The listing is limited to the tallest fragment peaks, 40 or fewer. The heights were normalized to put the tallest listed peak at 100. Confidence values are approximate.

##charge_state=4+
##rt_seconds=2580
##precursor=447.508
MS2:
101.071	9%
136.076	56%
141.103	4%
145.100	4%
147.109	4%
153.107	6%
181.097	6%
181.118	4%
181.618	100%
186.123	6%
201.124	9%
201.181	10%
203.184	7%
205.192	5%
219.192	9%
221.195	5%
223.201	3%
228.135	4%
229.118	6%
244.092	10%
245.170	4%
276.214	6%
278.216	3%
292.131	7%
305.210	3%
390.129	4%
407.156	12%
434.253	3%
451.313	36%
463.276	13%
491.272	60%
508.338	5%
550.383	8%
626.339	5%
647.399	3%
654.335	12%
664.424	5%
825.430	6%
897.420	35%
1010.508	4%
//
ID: (itraq8)-E(cam)YQDLLNVK(itraq8)
Estimated confidence: 75%
Also possible: other - 25%
Ions assigned: y1+ (451.313); y2+ (550.383); y3+ (664.424); b1+ (491.272); b2+ (654.335); b4+ (897.420); b5+ (1010.508); y3-NH3+ (647.399); a1+ (463.276); a2+ (626.339); int. DL-CO (201.124); int. LN (228.135); int. DL (229.118); int. QD (244.092); int. YQD (407.156); immonium Q (101.071); immonium Y (136.076); whole tag (305.210)

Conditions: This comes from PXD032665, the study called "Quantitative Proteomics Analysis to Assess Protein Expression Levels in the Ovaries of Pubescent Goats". The sample under study is from Capra hircus. The proteins underwent trypsin digestion. Data acquired on Q Exactive HF.